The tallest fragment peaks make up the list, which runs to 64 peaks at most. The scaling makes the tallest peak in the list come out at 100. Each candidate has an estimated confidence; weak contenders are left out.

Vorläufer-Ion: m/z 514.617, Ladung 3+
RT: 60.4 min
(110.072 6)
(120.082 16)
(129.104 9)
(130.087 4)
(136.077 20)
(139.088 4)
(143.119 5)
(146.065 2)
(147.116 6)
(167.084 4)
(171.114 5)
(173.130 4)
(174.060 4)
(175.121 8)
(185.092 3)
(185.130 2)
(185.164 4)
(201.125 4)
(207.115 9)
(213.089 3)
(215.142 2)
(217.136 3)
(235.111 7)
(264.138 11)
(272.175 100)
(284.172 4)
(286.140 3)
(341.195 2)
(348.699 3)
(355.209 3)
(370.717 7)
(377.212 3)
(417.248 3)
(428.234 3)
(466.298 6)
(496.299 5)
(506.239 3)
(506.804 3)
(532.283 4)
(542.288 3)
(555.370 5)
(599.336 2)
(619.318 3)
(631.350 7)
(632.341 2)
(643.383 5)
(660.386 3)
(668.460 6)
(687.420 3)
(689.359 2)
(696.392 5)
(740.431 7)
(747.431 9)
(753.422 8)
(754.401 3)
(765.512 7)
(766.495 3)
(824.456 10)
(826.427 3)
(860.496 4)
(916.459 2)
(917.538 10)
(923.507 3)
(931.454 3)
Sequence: YAIGDVVAGPMLAHK
Probability: 99%
PTMs: none
Formula: C70H112N18O19S
Explained intensity: 27%
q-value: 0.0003
Organism: Homo sapiens
Assignments: 110.072 H immonium; 129.104 y1-H2O; 130.087 y1-NH3; 136.077 Y immonium; 147.116 y1; 207.115 a2; 235.111 b2; 284.172 y2; 286.140 int. IGD; 348.699 y6++; 355.209 y3; 377.212 y7++; 599.336 y5; 619.318 b6; 689.359 b14-H2O++; 696.392 y6; 753.422 y7; 824.456 y8; 923.507 y9

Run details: The sample is from Homo sapiens. Sample details: strain: HK-2; material: cells. Protein digestion was performed with trypsin. MS/MS on Q Exactive, fragmentation by HCD.